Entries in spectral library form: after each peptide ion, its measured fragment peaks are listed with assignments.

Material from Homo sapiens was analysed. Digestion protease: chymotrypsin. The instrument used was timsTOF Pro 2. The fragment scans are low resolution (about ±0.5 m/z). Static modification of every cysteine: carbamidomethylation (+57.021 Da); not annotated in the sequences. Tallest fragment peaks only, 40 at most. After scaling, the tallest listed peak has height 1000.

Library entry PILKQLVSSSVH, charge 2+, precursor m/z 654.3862
645.90 <1000> / 728.41 <987> y7
516.27 <769> y5 / 984.54 <746> y9
856.45 <607> y8 / 580.41 <568> b5
839.43 <568> / 615.33 <531> y6
985.55 <530> y9+i / 492.81 <507> y9²⁺
549.34 <495> y10²⁺ / 693.48 <418> b6
517.27 <325> y5+i / 1098.62 <322>
1097.61 <320> y10 / 1152.67 <305> b11
452.35 <302> b4 / 616.34 <244> y6+i
1153.68 <238> b11+i / 324.26 <231> b3
511.35 <216> / 544.79 <215>
582.44 <215> / 251.18 <208>
605.88 <205> y11²⁺ / 341.25 <201>
242.22 <196> / 588.30 <193>
581.40 <190> b5+i / 407.31 <172>
694.48 <170> b6+i / 453.34 <167>
730.41 <165> / 493.80 <163>
683.12 <163> / 646.40 <153>
829.49 <152> / 645.40 <149> prec-H2O²⁺
646.39 <149> / 665.48 <149> a6
Assignment confidence: 0.99

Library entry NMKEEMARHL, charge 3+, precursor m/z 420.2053
507.29 <1000> y8²⁺ / 507.79 <554>
572.81 <439> y9²⁺ / 885.42 <413> y7
521.26 <410> / 627.36 <393> y5
756.40 <367> y6 / 496.32 <321> y4
450.75 <291> / 577.80 <265>
498.78 <249> / 886.43 <247> y7+i
385.55 <242> / 434.24 <222>
414.90 <191> / 389.56 <161>
434.74 <159> / 498.29 <148>
578.30 <148> / 443.25 <142> y7²⁺
604.02 <141> / 512.28 <141>
433.73 <136> / 533.28 <132>
425.29 <124> y3 / 564.78 <121>
578.80 <120> / 547.29 <113>
499.28 <111> / 507.27 <106>
390.23 <104> / 503.26 <104> b4
513.29 <104> / 391.23 <102>
382.12 <99> / 526.81 <98>
389.23 <97> / 292.24 <96>
549.81 <96> / 571.35 <94>
Assignment confidence: 0.99

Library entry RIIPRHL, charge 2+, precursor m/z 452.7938
444.31 <1000> / 396.28 <974>
444.81 <683> / 619.42 <571> b5-NH3
387.77 <551> / 327.76 <535>
396.79 <438> / 387.28 <403> b6²⁺
748.49 <397> y6 / 522.34 <378> y4
318.75 <362> / 635.42 <350> y5
636.45 <340> / 594.43 <312>
383.31 <270> b3 / 355.31 <255> a3
497.38 <250> / 620.42 <244> b5-NH3+i
749.50 <244> y6+i / 379.27 <240>
845.54 <224> / 378.77 <222>
595.43 <209> / 636.42 <194>
373.28 <182> / 505.31 <170> y4-NH3
445.31 <165> / 591.43 <155>
846.54 <145> / 388.27 <143>
269.19 <132> y2 / 758.48 <132>
480.36 <128> b4 / 364.77 <121>
637.45 <114> / 373.78 <112>
602.40 <110> / 328.26 <99>
435.80 <99> / 366.29 <99> b3-NH3
Assignment confidence: 0.99